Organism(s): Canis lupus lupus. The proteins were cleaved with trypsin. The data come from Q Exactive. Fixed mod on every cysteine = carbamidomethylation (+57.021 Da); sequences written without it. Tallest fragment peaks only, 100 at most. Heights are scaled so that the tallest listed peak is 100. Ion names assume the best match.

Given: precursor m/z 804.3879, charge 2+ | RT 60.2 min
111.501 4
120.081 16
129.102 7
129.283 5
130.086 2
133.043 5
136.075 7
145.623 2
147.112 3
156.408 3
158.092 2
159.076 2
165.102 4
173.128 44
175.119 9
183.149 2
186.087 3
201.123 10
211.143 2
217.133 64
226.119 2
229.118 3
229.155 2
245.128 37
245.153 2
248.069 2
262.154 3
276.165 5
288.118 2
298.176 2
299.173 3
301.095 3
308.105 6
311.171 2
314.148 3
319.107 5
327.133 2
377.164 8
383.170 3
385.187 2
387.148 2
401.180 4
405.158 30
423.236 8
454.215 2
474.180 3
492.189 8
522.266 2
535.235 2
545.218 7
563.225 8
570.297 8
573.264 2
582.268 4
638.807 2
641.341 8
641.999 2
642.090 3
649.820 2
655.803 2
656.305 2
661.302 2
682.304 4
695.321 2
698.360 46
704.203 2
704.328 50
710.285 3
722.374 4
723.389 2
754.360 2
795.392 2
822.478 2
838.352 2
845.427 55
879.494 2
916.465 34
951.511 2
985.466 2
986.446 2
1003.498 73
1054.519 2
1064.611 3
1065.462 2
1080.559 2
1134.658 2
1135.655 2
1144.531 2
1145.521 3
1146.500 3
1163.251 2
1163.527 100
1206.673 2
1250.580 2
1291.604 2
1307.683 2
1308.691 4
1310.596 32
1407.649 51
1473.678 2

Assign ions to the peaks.
120.081 = F immonium, 133.043 = C(cam) immonium, 158.092 = y1-NH3, 159.076 = int SA, 173.128 = a2, 175.119 = y1, 201.123 = b2, 217.133 = int PF-CO, 245.128 = int PF, 248.069 = int CS, 276.165 = y2, 298.176 = b3, 301.095 = int CSA-H2O, 308.105 = int FC, 319.107 = int CSA, 405.158 = int PFC, 423.236 = y3, 492.189 = int PFCS, 563.225 = int PFCSA, 570.297 = y4, 573.264 = y10-H2O²⁺, 582.268 = y10²⁺, 641.341 = y5, 655.803 = y11²⁺, 656.305 = y11²⁺ isotope, 695.321 = y12-H2O²⁺, 698.360 = y6, 704.328 = y12²⁺, 845.427 = y7, 916.465 = y8, 1003.498 = y9, 1145.521 = y10-H2O, 1146.500 = y10-NH3, 1163.527 = y10, 1310.596 = y11, 1407.649 = y12

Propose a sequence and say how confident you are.
TVPFCSAFGAFFTR
Est. probability: 0.99

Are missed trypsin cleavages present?
No.

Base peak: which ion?
m/z: 1163.527 | Ion: y10 | Description: the last 10 residues (CSAFGAFFTR), charge 1+

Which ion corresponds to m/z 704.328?
m/z 704.328 is due to y12²⁺, that is, the last 12 residues (PFCSAFGAFFTR), charge 2+.